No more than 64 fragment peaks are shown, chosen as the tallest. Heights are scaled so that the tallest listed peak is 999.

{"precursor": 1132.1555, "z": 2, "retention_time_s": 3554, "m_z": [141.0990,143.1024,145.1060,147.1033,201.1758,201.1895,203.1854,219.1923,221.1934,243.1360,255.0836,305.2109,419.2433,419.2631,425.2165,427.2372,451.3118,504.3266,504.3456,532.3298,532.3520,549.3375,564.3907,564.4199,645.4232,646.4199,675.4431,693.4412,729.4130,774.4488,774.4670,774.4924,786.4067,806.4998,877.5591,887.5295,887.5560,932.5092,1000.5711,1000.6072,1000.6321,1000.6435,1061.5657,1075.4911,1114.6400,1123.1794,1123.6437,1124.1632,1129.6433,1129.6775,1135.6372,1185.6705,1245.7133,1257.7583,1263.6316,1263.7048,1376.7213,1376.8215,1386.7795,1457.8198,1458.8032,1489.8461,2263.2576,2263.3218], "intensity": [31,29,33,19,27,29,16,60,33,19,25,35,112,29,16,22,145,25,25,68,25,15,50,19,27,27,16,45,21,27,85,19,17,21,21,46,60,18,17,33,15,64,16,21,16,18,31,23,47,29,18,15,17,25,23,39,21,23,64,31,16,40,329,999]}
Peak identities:
451.31	y1 +K[+304.2054]
693.44	y3 +EL
877.56	y5 +AI
1263.70	y8 +EQE
419.26	b1 +[+304.2054]-N
532.33	b2 +I
645.42	b3 +L
774.47	b4 +E
887.56	b5 +L
1000.63	b6 +I
1129.68	b7 +E
1257.76	b8 +Q
1386.78	b9 +E
1457.82	b10 +A
675.44	y3-H2O
1245.71	y8-H2O
504.35	a2
1123.18	p-H2O^2+
1123.64	p-NH3^2+
305.21	intact tag
Putative peptide: [+304.2054]-NILELIEQEAIELK[+304.2054]
Estimated probability: 99%
Other candidates: none found
PTMs: an iTRAQ 8-plex tag on the N-terminus and an iTRAQ 8-plex tag on K14 | Chemical formula: C88[13C]14H175N23[15N]2O31 | Theoretical neutral mass: 2262.3296 Da | Explained intensity: 25% | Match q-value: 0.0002 | Observed mass: 2262.296 Da

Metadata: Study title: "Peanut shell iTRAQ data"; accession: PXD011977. The analysed material came from Arachis hypogaea. Experimental condition: run type: fraction series; material: shell; extract: high-pH reversed-phase peptide fraction; itraq channels: mixed treatment conditions. The digest was prepared with trypsin. The mass spectrometer used for acquisition was TripleTOF 5600.